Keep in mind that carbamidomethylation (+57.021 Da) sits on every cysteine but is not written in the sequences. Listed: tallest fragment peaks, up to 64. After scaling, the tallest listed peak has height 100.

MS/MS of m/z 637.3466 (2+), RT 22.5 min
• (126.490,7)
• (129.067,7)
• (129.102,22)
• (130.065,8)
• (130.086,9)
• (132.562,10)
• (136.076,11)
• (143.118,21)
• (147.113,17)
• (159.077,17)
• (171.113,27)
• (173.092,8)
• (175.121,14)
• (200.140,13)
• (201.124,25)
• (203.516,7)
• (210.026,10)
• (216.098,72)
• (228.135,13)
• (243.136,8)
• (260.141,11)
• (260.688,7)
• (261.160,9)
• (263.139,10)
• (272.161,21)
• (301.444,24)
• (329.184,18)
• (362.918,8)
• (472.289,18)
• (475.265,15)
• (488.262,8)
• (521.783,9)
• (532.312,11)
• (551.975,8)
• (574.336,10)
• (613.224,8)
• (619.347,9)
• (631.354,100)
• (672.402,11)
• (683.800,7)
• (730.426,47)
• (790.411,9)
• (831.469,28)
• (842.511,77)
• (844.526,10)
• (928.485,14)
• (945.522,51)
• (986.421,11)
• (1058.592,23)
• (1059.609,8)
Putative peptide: TNLNTVGVSAAAR
Certainty: 99%
Modifications: none; Calculated monoisotopic mass: 1272.6786 Da; Error: +0.0 ppm; Matched intensity: 50%; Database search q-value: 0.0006; Protein match: Alkaline phosphatase, tissue-nonspecific isozyme isoform X1 (alp3, A0AC58H9U2); Taxon: Danio rerio; Measured neutral mass: 1272.679 Da; Order taken from the database: T1-N2, S9-A12
Labelled peaks: y_1 (175.121), y_5 (475.265), y_6 (574.336), y_7 (631.354), y_8 (730.426), y_9 (831.469), y_10 (945.522), y_11 (1058.592), b_2 (216.098), b_3 (329.184), y_10-17 (928.485), int SA (159.077), int NL-28 (200.140), int TV (201.124), int NL (228.135)

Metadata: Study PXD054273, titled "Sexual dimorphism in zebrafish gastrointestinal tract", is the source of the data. In terms of species, the sample is from Danio rerio. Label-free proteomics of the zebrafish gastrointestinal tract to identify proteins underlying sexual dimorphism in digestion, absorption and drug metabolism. Sample details: material: gastrointestinal tract. The proteins had been digested by trypsin. MS instrument: Q Exactive HF | fragmentation: HCD.